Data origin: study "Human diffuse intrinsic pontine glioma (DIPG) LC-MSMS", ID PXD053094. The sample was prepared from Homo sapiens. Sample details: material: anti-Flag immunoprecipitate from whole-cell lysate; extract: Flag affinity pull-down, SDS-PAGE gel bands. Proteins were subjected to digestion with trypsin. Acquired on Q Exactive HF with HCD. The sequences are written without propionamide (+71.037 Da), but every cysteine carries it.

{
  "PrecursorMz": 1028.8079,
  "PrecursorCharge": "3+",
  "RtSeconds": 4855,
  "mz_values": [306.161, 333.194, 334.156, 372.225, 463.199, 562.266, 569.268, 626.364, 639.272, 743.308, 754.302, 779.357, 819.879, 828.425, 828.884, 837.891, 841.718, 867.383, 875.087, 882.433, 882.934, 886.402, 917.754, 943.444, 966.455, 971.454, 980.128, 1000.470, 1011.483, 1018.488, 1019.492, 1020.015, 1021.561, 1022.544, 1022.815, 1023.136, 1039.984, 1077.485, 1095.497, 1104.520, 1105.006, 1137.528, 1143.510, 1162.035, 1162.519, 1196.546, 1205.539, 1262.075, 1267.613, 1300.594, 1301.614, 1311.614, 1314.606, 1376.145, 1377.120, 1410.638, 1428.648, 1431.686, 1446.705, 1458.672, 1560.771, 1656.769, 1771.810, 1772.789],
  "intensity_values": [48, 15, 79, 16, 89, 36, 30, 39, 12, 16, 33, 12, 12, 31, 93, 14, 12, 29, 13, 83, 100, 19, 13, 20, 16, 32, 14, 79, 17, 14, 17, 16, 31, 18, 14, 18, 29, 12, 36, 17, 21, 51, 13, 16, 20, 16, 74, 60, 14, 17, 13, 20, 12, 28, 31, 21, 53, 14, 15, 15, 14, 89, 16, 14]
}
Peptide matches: {"FWEVISDEHGIDPTGTYHGDSDLQLD[Dehydrated]R": "fair"}
Assignments: {"306.161": "a2", "334.156": "b2", "463.199": "b3", "562.266": "b4", "569.268": "y10++", "626.364": "y5", "819.879": "y15-H2O++", "828.425": "y7", "828.884": "y15++", "886.402": "y16++", "917.754": "y25+++", "943.444": "y8", "971.454": "y18++", "1000.470": "y9", "1022.815": "precursor-H2O+++", "1023.136": "precursor-NH3+++", "1039.984": "y19++", "1095.497": "y20-H2O++", "1104.520": "y20++", "1137.528": "y10", "1143.510": "b9", "1162.035": "y21++", "1196.546": "y22-H2O++", "1205.539": "y22++", "1262.075": "y23++", "1300.594": "y11", "1311.614": "y24++", "1376.145": "y25++", "1410.638": "b12-H2O", "1428.648": "b12", "1458.672": "y13", "1656.769": "y15", "1771.810": "y16"}